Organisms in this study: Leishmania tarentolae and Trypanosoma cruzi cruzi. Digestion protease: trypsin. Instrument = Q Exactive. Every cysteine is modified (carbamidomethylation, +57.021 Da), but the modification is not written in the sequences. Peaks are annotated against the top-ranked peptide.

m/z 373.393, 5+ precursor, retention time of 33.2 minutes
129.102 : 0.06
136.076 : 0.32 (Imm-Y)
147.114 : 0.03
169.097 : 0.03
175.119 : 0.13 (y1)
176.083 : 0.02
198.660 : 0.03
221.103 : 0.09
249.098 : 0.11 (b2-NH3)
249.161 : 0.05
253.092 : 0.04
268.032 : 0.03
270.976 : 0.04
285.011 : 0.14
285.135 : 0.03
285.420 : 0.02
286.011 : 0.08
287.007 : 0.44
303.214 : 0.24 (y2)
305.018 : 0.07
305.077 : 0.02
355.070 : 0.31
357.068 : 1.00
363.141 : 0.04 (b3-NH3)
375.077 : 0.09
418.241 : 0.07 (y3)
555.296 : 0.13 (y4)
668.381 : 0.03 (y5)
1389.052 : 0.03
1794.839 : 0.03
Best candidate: QHNEARQPAYIHDKR (strong, 90%)
Molecular formula: C79H123N29O24
Theoretical neutral mass: 1861.9296 Da
Bonds covered: 5 of 14
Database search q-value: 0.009
Protein match: Uncharacterized protein (LtaPh_1612200, A0A640KCQ4)
Species: Leishmania tarentolae